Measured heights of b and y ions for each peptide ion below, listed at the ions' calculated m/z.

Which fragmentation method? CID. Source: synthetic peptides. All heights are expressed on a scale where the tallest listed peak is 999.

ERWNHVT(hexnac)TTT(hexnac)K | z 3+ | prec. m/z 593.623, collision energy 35
[
"286.151","30" "b2+"
"362.170","639" "b5++"
"411.704","999" "b6++"
"451.240","20" "y2+"
"479.235","10" "y5++"
"528.769","30" "y6++"
"552.288","20" "y3+"
"563.767","300" "b7++"
"586.273","50" "b4+"
"614.291","30" "b8++"
"653.335","60" "y4+"
"654.320","60" "y8++"
"664.815","40" "b9++"
"723.332","659" "b5+"
"747.360","10" "y9++"
"816.879","40" "b10++"
"822.401","70" "b6+"
"957.462","330" "y5+"
"1056.531","60" "y6+"
"1328.623","10" "b9+"
]

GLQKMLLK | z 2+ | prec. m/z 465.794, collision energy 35
[
"147.113","264" "y1+"
"171.113","220" "b2+"
"260.197","235" "y2+"
"299.171","132" "b3+"
"373.281","485" "y3+"
"380.741","411" "y6++"
"427.266","59" "b4+"
"437.283","220" "y7++"
"504.321","602" "y4+"
"558.307","132" "b5+"
"632.416","999" "y5+"
"671.391","543" "b6+"
"760.475","896" "y6+"
"784.475","881" "b7+"
]

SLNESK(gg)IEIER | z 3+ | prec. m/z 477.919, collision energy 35
[
"175.119","10" "y1+"
"201.123","50" "b2+"
"304.162","30" "y2+"
"330.190","50" "y5++"
"387.193","20" "b6++"
"417.246","110" "y3+"
"443.735","40" "b7++"
"444.209","30" "b4+"
"451.259","20" "y6++"
"494.775","70" "y7++"
"508.256","50" "b8++"
"531.241","10" "b5+"
"546.288","150" "y4+"
"559.296","40" "y8++"
"616.318","999" "y9++"
"659.372","60" "y5+"
"773.379","30" "b6+"
"886.463","10" "b7+"
]

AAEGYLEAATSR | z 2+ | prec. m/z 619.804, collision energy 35
[
"262.151","120" "y2+"
"272.124","50" "b3+"
"329.146","60" "b4+"
"363.199","480" "y3+"
"374.203","30" "y7++"
"434.236","380" "y4+"
"484.246","30" "y9++"
"492.209","250" "b5+"
"505.273","549" "y5+"
"548.767","340" "y10++"
"584.286","190" "y11++"
"605.293","390" "b6+"
"634.315","749" "y6+"
"734.336","340" "b7+"
"747.400","999" "y7+"
"805.373","360" "b8+"
"876.410","340" "b9+"
"910.463","170" "y8+"
"967.484","390" "y9+"
"977.457","130" "b10+"
"1064.490","20" "b11+"
"1096.527","70" "y10+"
]

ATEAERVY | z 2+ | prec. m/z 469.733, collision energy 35
[
"173.092","176" "b2+"
"182.081","529" "y1+"
"281.150","118" "y2+"
"302.135","59" "b3+"
"373.172","176" "b4+"
"379.196","118" "b7++"
"383.690","235" "y6++"
"434.214","176" "y7++"
"437.251","176" "y3+"
"502.214","59" "b5+"
"566.293","411" "y4+"
"637.330","705" "y5+"
"658.315","176" "b6+"
"757.384","999" "b7+"
"766.373","823" "y6+"
]

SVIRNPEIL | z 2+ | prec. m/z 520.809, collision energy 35
[
"187.108","20" "b2+"
"245.186","80" "y2+"
"398.719","60" "b7++"
"427.758","30" "y7++"
"455.261","999" "b8++"
"456.293","130" "b4+"
"471.281","60" "y4+"
"477.293","20" "y8++"
"570.336","40" "b5+"
"585.324","20" "y5+"
"741.425","20" "y6+"
"796.431","210" "b7+"
"854.509","60" "y7+"
"909.515","70" "b8+"
]

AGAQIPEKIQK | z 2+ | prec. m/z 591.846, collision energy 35
[
"200.103","50" "b3+"
"275.171","20" "y2+"
"328.162","110" "b4+"
"388.255","30" "y3+"
"441.246","140" "b5+"
"492.298","40" "y8++"
"516.350","70" "y4+"
"518.793","10" "b10++"
"527.816","70" "y9++"
"556.327","40" "y10++"
"645.393","20" "y5+"
"667.341","30" "b7+"
"742.446","999" "y6+"
"795.436","10" "b8+"
"855.530","140" "y7+"
"908.520","60" "b9+"
"1036.579","70" "b10+"
"1054.625","20" "y9+"
]

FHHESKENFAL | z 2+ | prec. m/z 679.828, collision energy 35
[
"285.135","500" "b2+"
"404.714","30" "y7++"
"422.194","100" "b3+"
"448.206","10" "b7++"
"464.250","10" "y4+"
"469.235","10" "y8++"
"505.228","30" "b8++"
"537.764","290" "y9++"
"551.236","70" "b4+"
"578.762","390" "b9++"
"593.293","30" "y5+"
"606.294","230" "y10++"
"614.281","999" "b10++"
"638.268","60" "b5+"
"721.388","20" "y6+"
"766.363","30" "b6+"
"808.420","140" "y7+"
"895.406","20" "b7+"
"937.463","160" "y8+"
"1009.449","50" "b8+"
"1074.521","769" "y9+"
"1156.517","10" "b9+"
]

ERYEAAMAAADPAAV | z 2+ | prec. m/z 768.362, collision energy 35
[
"357.213","310" "y4+"
"426.189","80" "b7++"
"472.240","220" "y5+"
"497.227","70" "b9++"
"543.277","100" "y6+"
"578.257","20" "b4+"
"590.259","20" "b11++"
"614.314","200" "y7+"
"638.785","180" "b12++"
"649.294","50" "b5+"
"674.304","549" "b13++"
"685.352","200" "y8+"
"709.822","999" "b14++"
"720.331","180" "b6+"
"816.392","100" "y9+"
"851.372","180" "b7+"
"887.429","30" "y10+"
"922.409","330" "b8+"
"958.466","10" "y11+"
"993.446","270" "b9+"
"1064.483","450" "b10+"
"1179.510","659" "b11+"
"1250.572","20" "y13+"
"1347.600","20" "b13+"
]

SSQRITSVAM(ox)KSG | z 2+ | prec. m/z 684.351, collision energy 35
[
"291.166","143" "y3+"
"430.235","36" "b8++"
"438.202","71" "y4+"
"465.754","36" "b9++"
"509.239","214" "y5+"
"533.290","143" "y10++"
"539.271","36" "b10++"
"572.315","143" "b5+"
"597.319","178" "y11++"
"603.319","143" "b11++"
"608.307","71" "y6+"
"640.835","107" "y12++"
"646.835","928" "b12++"
"673.363","250" "b6+"
"695.339","36" "y7+"
"760.395","71" "b7+"
"796.387","36" "y8+"
"859.463","999" "b8+"
"930.500","571" "b9+"
"1077.536","714" "b10+"
]

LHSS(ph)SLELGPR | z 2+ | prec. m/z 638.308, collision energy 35
[
"251.150","999" "b2+"
"272.172","120" "y2+"
"286.164","20" "y5++"
"296.610","40" "b5++"
"329.193","460" "y3+"
"338.182","180" "b3+"
"353.152","20" "b6++"
"386.222","30" "y7++"
"417.673","30" "b7++"
"442.277","470" "y4+"
"469.721","70" "y8++"
"474.215","60" "b8++"
"502.726","20" "b9++"
"505.181","50" "b4+"
"513.237","30" "y9++"
"551.252","50" "b10++"
"571.320","849" "y5+"
"581.766","659" "y10++"
"592.213","100" "b5+"
"684.404","240" "y6+"
"705.297","70" "b6+"
"771.436","20" "y7+"
"834.339","230" "b7+"
"938.434","180" "y8+"
"947.423","250" "b8+"
"1004.445","50" "b9+"
"1025.466","999" "y9+"
"1101.498","40" "b10+"
]